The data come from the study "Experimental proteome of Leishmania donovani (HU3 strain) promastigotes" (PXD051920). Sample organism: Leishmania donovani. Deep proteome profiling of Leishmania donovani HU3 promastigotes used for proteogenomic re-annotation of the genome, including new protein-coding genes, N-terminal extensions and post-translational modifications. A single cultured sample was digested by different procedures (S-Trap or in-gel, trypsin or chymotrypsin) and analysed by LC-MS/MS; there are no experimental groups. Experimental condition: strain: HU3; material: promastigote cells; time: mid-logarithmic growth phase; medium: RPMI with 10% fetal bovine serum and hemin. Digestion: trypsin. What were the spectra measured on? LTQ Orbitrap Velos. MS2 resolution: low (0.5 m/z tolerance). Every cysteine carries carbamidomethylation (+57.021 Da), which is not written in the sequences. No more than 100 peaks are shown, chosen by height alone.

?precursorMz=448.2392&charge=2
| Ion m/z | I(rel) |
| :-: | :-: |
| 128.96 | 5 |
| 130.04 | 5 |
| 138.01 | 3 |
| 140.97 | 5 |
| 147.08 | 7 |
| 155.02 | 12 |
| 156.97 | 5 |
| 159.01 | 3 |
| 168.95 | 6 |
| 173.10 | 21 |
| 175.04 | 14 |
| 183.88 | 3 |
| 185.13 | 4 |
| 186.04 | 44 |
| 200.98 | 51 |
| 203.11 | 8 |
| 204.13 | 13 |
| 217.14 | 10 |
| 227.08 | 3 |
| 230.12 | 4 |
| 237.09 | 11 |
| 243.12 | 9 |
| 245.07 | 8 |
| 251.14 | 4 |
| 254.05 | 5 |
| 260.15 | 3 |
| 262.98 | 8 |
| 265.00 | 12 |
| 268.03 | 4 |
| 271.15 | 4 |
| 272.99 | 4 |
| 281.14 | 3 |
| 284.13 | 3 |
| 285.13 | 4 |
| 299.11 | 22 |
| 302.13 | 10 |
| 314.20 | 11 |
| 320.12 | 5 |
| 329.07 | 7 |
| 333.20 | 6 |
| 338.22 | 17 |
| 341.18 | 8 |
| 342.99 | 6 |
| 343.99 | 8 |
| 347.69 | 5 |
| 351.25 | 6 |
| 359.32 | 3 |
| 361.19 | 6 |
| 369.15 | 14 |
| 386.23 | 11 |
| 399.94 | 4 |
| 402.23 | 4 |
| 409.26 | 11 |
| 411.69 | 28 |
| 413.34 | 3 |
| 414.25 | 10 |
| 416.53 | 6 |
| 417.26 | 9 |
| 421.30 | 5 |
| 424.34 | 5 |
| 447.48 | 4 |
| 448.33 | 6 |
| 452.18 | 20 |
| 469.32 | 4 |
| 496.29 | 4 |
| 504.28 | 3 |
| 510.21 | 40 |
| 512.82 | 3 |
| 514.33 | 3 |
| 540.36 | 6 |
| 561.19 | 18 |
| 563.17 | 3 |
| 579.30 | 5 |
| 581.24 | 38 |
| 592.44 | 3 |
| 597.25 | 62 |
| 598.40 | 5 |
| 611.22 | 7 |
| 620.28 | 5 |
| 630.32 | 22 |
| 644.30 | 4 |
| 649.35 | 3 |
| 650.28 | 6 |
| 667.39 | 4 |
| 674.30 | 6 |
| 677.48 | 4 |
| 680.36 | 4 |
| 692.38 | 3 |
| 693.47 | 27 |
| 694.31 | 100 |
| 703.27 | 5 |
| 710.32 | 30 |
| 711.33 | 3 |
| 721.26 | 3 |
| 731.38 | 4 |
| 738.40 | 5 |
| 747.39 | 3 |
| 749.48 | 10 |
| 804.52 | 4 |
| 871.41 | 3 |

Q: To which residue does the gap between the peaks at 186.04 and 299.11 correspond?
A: The separation is 113.07, consistent with leucine or isoleucine (L/I) at residue mass 113.08.

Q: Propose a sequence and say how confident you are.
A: ANLSTAYR
Match probability: 99%
Not ruled out: none in contention

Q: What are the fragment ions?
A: b2-NH3 = 168.95, y1 = 175.04, b2 = 186.04, a3 = 271.15, b3-H2O = 281.14, b3 = 299.11, y2-H2O = 320.12, y2 = 338.22, b4-NH3 = 369.15, b4 = 386.23, y3 = 409.26, y4 = 510.21, y5-H2O = 579.30, y5 = 597.25, y5 13C = 598.40, y6-H2O = 692.38, b7-H2O = 703.27, y6 = 710.32, y6 13C = 711.33, b7 = 721.26